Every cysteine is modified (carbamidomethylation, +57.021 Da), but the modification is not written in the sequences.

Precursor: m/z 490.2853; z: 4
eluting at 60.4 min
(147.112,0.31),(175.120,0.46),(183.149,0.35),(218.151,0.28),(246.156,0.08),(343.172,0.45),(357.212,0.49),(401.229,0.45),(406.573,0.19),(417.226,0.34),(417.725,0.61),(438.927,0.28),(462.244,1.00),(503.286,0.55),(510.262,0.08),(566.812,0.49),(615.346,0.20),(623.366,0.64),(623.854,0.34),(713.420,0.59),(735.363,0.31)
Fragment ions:
y1: 147.112
y2: 218.151
b3: 357.212
y5: 503.286
b9++: 566.812
b10++: 623.366
y7: 713.420
Putative peptide: VKEHRKPEQLPLDAVAK
Posterior probability: 0.90
PTMs: none
Mass error: +0.6 ppm
Backbone bonds with an ion: 6 of 16
From protein: Periplasmic chaperone PpiD (PP_2304, Q88KI6)
Location: 469-485
Protein's organism: Pseudomonas putida
Observed mass: 1957.112 Da
Order taken from the database: V1-E3, H4-Q9, P11-L12, D13-V15

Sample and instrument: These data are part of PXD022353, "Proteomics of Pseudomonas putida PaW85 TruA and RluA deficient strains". Sample from Pseudomonas putida KT2440. The protease here was trypsin. The spectra were recorded on LTQ Orbitrap XL.